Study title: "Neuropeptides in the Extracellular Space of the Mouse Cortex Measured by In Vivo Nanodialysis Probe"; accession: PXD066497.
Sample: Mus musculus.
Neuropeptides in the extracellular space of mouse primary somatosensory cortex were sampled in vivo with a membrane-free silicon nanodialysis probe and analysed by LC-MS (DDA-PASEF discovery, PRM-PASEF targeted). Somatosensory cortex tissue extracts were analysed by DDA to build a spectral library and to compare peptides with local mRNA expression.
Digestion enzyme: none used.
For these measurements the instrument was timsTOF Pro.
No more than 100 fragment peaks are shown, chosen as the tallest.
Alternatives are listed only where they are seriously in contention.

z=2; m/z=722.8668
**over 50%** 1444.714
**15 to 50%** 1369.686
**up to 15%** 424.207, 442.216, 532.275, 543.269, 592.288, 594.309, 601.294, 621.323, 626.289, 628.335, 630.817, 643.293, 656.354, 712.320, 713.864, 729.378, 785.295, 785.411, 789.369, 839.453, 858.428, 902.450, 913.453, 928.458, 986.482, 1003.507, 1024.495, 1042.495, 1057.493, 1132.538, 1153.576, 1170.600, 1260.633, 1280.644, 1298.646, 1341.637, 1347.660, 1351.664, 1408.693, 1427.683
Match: PSKETIEQEKQAG (firm, 99%)
Mods: none | Elemental formula: C60H101N17O24 | Calculated monoisotopic mass: 1443.7205 Da | Share of listed intensity explained: 81% | Protein: Thymosin beta-4 (Tmsb4x, P20065) | Residues: 36-48 | Measured neutral mass: 1443.719 Da | Residues the ladder does not order: E7-Q8
Interpreted peaks: {"532.275": "y5", "789.369": "y7", "902.450": "y8", "1003.507": "y9", "1132.538": "y10", "1260.633": "y11", "630.817": "y11^2", "1347.660": "y12", "543.269": "b5", "656.354": "b6", "913.453": "b8", "1042.495": "b9", "1170.600": "b10", "1298.646": "b11", "1369.686": "b12", "643.293": "y6-NH3", "986.482": "y9-NH3", "1024.495": "b9-H2O", "1153.576": "b10-NH3", "1280.644": "b11-H2O", "1351.664": "b12-H2O", "713.864": "precursor-H2O^2", "1444.714": "precursor"}